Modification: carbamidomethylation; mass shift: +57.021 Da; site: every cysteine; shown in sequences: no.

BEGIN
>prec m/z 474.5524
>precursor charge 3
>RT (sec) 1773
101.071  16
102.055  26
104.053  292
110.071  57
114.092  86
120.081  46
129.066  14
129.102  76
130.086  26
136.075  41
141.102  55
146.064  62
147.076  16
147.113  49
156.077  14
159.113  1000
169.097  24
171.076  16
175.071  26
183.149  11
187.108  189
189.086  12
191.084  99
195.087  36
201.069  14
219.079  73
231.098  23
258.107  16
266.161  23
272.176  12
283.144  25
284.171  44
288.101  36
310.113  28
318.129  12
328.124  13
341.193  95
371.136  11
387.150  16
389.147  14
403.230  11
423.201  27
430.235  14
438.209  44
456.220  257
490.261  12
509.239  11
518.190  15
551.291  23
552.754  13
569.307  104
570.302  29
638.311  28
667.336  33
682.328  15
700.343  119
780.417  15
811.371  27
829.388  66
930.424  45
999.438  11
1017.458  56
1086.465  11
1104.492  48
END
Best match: SVMSSTEMIN(deam)GHK (very high)
Modified residues: deamidation on N10; Source protein: DnaJ homolog subfamily B member 8 (DNAJB8, Q8NHS0); Residues: 181-193
Peak assignments:
- 102.055: imm. E
- 104.053: imm. M
- 110.071: imm. H
- 129.102: y1-18
- 130.086: y1-17
- 147.076: int(SS-28)
- 147.113: y1
- 159.113: a2
- 169.097: b2-18
- 171.076: int(ST-18)
- 175.071: int(SS)
- 187.108: b2
- 189.086: int(ST)
- 191.084: int(MS-28)
- 195.087: int(GH)
- 201.069: int(MS-18)
- 219.079: int(MS)
- 231.098: int(TE)
- 266.161: y2-18
- 284.171: y2
- 310.113: int(N(deam)GH)
- 318.129: int(STE)
- 341.193: y3
- 423.201: int(IN(deam)GH)
- 438.209: y4-18
- 456.220: y4
- 509.239: y9^2
- 552.754: y10^2
- 569.307: y5
- 700.343: y6
- 811.371: y7-18
- 829.388: y7
- 930.424: y8
- 1017.458: y9
- 1104.492: y10

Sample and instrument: The sample was taken from Homo sapiens. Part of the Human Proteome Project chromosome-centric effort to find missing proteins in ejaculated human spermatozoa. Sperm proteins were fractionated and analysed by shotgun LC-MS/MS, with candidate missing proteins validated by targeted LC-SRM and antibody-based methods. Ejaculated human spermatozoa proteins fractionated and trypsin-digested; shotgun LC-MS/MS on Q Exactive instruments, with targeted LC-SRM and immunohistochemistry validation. Experimental condition: material: ejaculated spermatozoa. Digestion was done with trypsin. Fragmentation | HCD.